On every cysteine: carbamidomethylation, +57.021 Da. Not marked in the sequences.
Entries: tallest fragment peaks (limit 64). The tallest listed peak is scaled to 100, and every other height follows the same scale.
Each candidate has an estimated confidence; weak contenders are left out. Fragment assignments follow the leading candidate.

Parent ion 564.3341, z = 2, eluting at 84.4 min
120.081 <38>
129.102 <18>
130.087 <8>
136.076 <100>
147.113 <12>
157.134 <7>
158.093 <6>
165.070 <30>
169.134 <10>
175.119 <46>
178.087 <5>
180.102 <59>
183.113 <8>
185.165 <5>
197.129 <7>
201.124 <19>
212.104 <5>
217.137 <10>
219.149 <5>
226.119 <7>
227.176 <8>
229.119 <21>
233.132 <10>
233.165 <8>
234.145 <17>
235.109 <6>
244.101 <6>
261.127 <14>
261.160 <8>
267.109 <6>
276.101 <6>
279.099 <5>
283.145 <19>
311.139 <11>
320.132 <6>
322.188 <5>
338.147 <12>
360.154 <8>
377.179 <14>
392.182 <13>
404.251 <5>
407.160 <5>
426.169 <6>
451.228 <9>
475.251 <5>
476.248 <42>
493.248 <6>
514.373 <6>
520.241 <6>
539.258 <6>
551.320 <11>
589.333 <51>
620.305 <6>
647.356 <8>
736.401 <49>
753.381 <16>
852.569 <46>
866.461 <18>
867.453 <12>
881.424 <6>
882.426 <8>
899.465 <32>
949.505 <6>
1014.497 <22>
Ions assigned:
175.119,y1+ +R
514.373,y4+ +LLL
852.569,y7+ +PQI
276.101,b2+ +M[Oxidation]Q
158.093,y1-NH3+
212.104,b2-CH4SO+
Best candidate: M[Oxidation]QPQILLLR
Confidence: 0.90
Modifications: oxidation on M1; Formula: C50H90N14O13S; Observed mass: 1126.654 Da
Likely co-fragmented peptide: LDYFIVSDR [z=2] - b2+ 229.119, y3+ 377.179, b3+ 392.182, y4+ 476.248, y5+ 589.333, y6+ 736.401, y7+ 899.465

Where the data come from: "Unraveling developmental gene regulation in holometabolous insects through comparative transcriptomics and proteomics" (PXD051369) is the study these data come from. organism=Bombyx mori. Recorded for this sample: material: whole animal; time: pupa, day 3 post-pupation; stage: pupa. Digestion of the proteins employed trypsin. Instrument: Orbitrap Exploris 480; fragmentation: HCD.